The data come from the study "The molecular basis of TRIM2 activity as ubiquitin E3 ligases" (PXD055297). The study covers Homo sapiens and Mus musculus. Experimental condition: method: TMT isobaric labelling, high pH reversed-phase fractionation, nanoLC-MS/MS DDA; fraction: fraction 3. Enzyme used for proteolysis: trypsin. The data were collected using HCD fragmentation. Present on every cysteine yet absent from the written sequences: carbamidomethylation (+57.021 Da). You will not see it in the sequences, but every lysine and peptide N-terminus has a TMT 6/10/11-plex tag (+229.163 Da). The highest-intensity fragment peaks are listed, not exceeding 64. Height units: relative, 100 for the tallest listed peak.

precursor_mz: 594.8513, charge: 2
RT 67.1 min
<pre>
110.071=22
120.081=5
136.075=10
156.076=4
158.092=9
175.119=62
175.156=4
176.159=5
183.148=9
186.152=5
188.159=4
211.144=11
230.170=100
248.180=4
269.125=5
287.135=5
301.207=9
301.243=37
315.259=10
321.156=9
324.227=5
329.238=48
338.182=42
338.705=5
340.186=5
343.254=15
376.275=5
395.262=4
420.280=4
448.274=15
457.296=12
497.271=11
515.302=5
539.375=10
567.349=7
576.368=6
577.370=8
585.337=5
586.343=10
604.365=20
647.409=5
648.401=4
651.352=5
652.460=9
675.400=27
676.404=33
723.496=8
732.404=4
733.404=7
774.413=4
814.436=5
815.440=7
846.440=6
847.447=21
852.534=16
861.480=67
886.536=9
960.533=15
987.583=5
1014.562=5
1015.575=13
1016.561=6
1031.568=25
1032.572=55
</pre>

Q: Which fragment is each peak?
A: {"y1 +R": 175.12, "y5": 585.34, "y6 +F": 732.40, "y7 +N": 846.44, "b1 +L": 343.25, "b2 +N": 457.30, "b3 +F": 604.37, "b4 +A": 675.40, "y1-NH3": 158.09, "y2-NH3": 287.14, "y4-NH3": 497.27, "a1": 315.26, "a3": 576.37, "a4": 647.41, "int PLE": 340.19, "F immonium": 120.08, "cleaved tag": 230.17}

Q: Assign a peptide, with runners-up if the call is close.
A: LNFAPLER
Estimated probability: 0.99

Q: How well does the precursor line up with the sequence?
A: m/z calculated: 594.8506. Resulting error: +1.3 ppm.

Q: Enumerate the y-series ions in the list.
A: y1, y5, y6 and y7.

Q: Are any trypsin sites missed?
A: Zero missed sites.